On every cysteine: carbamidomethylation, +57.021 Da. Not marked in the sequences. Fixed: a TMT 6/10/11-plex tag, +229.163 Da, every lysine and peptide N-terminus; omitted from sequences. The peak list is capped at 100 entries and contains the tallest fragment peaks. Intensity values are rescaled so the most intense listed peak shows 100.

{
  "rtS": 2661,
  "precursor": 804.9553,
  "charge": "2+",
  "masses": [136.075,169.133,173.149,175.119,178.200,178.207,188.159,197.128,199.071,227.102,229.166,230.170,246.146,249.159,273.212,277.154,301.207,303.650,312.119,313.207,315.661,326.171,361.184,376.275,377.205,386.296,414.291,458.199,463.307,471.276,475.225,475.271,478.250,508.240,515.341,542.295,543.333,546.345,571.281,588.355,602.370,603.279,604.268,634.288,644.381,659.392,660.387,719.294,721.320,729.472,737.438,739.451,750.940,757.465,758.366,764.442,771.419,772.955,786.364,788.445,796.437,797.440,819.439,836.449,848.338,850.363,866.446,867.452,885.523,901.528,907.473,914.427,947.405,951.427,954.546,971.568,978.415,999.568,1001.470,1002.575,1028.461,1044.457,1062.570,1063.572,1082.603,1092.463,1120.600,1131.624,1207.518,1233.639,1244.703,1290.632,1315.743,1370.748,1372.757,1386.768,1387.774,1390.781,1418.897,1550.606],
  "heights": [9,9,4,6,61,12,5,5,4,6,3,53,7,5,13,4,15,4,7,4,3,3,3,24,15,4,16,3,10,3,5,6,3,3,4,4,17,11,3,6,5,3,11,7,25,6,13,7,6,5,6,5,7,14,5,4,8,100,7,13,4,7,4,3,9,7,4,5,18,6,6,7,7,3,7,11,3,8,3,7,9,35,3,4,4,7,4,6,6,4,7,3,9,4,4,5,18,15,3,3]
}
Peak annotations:
- y1, 376.28
- y2, 463.31
- b1, 301.21
- b2, 414.29
- b3, 543.33
- b4, 644.38
- b5, 757.47
- b6, 885.52
- b7, 999.57
- b9, 1233.64
- y3-CH4SO, 546.35
- y4-CH4SO, 660.39
- y5-CH4SO, 788.45
- y6-CH4SO, 901.53
- y7-CH4SO, 1002.58
- y8-CH4SO, 1131.62
- y9-CH4SO, 1244.70
- b5-H2O, 739.45
- b8-CH4SO, 1082.60
- a1, 273.21
- a2, 386.30
- a3, 515.34
- a5, 729.47
- a7, 971.57
- precursor-CH4SO(2+), 772.96
- precursor-NH3(2+), 796.44
- whole tag, 230.17
Proposed peptides:
- ALETIQNM[Oxidation]SK | 0.99
Modified residues: oxidation on M8
Precursor error: +0.1 ppm
Explained intensity: 45%
Bonds covered: 9 of 9
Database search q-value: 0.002
Source protein: 26S proteasome non-ATPase regulatory subunit 11 (Psmd11, Q8BG32)
Taxon: Mus musculus
Specificity: one end was not made by the enzyme
Order not fixed by the main ion series: none

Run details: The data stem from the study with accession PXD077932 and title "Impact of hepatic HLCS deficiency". Sample organism: Mus musculus. Experimental condition: run type: fraction series; material: liver; genotype: Hlcs floxed; time: 24 h fasted; tmt mix: eGFP-injected control and iCre-injected Hlcs liver knockout; fraction: 4. Digestion: trypsin. Peptides were fragmented with HCD and the spectra were recorded on Orbitrap Fusion Lumos.